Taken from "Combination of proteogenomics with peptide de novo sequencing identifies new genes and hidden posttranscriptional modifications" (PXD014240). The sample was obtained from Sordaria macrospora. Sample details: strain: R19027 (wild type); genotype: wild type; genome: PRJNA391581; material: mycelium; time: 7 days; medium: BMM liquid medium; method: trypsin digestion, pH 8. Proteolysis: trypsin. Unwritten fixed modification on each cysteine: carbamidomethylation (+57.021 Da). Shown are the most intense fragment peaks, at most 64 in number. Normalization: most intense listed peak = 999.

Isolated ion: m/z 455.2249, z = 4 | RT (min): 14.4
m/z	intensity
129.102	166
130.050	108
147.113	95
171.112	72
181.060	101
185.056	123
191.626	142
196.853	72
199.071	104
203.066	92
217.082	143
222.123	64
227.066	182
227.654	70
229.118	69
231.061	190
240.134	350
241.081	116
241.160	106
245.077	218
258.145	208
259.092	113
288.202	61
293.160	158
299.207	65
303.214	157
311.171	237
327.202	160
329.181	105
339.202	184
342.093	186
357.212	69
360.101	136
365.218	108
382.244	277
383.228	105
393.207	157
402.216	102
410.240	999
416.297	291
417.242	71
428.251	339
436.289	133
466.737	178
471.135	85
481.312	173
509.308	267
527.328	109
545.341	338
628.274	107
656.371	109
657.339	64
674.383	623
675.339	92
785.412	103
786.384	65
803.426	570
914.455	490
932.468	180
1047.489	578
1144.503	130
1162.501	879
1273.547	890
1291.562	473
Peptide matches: {"EKAVVEDDEEEELRK": "99%"}
Modifications: none | Molecular formula: C75H124N20O32 | Monoisotopic mass: 1816.8691 Da | Precursor mass error: +0.8 ppm | Intensity explained: 73% | Organism: Sordaria macrospora
Peak identities: 129.102 = y1-H2O, 147.113 = y1, 171.112 = int. AV, 203.066 = int. DD-CO, 217.082 = int. ED-CO, 227.066 = int. ED-H2O, 229.118 = int. VE, 231.061 = int. DD, 240.134 = b2-H2O, 241.081 = int. EE-H2O, 245.077 = int. ED, 258.145 = b2, 259.092 = int. EE, 299.207 = int. KAV, 303.214 = y2, 311.171 = b3-H2O, 329.181 = b3, 342.093 = int. EDD-H2O, 360.101 = int. EDD, 393.207 = y6-H2O^2+, 402.216 = y6^2+, 410.240 = b4-H2O, 416.297 = y3, 428.251 = b4, 466.737 = y7^2+, 509.308 = b5-H2O, 527.328 = y4-H2O, 545.341 = y4, 628.274 = b11-H2O^2+, 674.383 = y5, 785.412 = y6-H2O, 803.426 = y6, 914.455 = y7-H2O, 932.468 = y7, 1047.489 = y8, 1144.503 = b10, 1273.547 = b11, 1291.562 = y10